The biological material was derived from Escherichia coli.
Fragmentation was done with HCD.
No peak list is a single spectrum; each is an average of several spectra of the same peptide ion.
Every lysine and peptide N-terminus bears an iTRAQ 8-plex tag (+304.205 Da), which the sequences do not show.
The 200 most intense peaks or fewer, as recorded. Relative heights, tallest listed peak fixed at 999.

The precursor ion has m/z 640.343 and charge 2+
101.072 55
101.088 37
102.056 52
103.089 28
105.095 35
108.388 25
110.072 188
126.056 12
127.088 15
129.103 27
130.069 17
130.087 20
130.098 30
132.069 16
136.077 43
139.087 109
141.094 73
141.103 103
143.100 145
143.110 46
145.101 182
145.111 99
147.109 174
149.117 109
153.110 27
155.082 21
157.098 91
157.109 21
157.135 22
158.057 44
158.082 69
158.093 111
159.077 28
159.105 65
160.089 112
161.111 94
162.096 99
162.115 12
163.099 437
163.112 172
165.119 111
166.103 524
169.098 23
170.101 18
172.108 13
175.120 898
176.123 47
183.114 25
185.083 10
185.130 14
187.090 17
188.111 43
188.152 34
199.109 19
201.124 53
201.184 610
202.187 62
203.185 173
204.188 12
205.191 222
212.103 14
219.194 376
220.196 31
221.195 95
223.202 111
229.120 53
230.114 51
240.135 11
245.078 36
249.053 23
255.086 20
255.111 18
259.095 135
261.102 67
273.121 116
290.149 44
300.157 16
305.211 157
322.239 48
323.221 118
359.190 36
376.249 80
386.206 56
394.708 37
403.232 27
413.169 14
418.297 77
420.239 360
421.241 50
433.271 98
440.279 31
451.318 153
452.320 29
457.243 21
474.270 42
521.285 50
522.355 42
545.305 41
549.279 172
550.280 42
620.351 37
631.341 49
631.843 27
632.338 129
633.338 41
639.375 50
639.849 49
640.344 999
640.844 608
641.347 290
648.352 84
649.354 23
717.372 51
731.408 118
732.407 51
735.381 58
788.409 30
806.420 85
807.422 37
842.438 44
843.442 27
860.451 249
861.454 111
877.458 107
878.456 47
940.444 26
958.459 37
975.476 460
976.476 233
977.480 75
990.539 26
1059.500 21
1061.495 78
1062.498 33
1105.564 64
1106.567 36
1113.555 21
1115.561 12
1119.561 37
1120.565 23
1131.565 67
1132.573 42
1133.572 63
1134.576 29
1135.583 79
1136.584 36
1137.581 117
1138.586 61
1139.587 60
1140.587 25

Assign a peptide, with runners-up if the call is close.
DEVSAALDR [99%]

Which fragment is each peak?
immonium E 102.056 | y1-H2O+ 157.109 | y1-NH3+ 158.093 | y1+ 175.120 | y1+ isotope 176.123 | int(SAA-H2O) 212.103 | y4-NH3++ 229.120 | int(SAA) 230.114 | y2-NH3+ 273.121 | y2+ 290.149 | int(ALD) 300.157 | cleaved tag 305.211 | y3-NH3+ 386.206 | y3+ 403.232 | b1+ 420.239 | b1+ isotope 421.241 | y4-NH3+ 457.243 | y4+ 474.270 | a2+ 521.285 | y5+ 545.305 | b2+ 549.279 | b2+ isotope 550.280 | a3+ 620.351 | parent-H2O++ 631.341 | parent-H2O++ isotope 631.843 | y6+ 632.338 | y6+ isotope 633.338 | parent++ 640.344 | parent++ isotope 640.844 | parent++ 2nd isotope 641.347 | b3+ 648.352 | b3+ isotope 649.354 | b4-H2O+ 717.372 | y7+ 731.408 | y7+ isotope 732.407 | b4+ 735.381 | b5-H2O+ 788.409 | b5+ 806.420 | b5+ isotope 807.422 | y8-H2O+ 842.438 | y8-H2O+ isotope 843.442 | y8+ 860.451 | y8+ isotope 861.454 | b6+ 877.458 | b6+ isotope 878.456 | b7+ 990.539 | b8+ 1105.564 | b8+ isotope 1106.567

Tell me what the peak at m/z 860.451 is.
At m/z 860.451: y8+, corresponding to the last 8 residues (EVSAALDR), charge 1+.

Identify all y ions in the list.
y1, y2, y3, y4, y5, y6, y7 and y8.

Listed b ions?
b1, b2, b3, b4, b5, b6, b7 and b8.

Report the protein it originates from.
dCTP deaminase (dcd, P28248), residues 59 to 67.